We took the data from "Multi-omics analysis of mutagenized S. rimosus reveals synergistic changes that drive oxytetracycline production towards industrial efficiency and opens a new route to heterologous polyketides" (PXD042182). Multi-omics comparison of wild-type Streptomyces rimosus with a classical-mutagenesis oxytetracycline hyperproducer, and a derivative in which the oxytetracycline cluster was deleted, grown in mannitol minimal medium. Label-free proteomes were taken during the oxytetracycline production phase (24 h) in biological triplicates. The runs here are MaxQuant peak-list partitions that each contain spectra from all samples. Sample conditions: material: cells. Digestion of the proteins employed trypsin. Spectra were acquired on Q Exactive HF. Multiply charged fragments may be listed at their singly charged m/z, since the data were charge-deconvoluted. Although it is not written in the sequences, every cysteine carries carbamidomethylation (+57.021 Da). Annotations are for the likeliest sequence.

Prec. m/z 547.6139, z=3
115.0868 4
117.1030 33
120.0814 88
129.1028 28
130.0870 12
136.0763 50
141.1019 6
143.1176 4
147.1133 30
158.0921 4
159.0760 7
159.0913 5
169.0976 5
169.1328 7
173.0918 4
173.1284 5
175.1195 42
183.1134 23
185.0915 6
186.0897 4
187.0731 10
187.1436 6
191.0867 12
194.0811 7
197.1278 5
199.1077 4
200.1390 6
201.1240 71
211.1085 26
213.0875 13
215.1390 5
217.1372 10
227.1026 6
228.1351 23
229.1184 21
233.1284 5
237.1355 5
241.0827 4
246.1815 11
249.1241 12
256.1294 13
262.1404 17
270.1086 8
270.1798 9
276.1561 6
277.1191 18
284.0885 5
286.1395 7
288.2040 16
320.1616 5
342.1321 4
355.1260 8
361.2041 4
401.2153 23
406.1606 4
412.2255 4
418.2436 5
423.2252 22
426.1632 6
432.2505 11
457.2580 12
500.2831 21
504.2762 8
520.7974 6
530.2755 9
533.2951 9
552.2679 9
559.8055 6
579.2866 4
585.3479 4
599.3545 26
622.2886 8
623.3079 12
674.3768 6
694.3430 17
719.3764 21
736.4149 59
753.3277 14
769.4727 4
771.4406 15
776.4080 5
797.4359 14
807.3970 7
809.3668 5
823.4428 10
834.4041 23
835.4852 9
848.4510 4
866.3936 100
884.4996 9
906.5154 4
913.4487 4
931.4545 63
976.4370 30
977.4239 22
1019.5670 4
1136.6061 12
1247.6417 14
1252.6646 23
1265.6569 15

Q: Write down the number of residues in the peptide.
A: A total of 14 residues.

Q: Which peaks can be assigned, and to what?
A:
175.12	y1+
401.22	y3+
500.28	y4+
599.35	y5+
736.41	y6+
835.49	y7+
418.24	y7++
906.52	y8+
1136.61	y10+
1265.66	y11+
229.12	b2+
158.09	y1-NH3+
719.38	y6-NH3+
559.81	y10-H2O++
1247.64	y11-H2O+
211.11	b2-H2O+
201.12	a2+
406.16	int. FEE
120.08	immonium F

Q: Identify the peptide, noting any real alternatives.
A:
1) EVFEETAVHVVPER (prob. 0.99)

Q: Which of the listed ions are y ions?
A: y1, y3, y4, y5, y6, y7, y8, y10 and y11.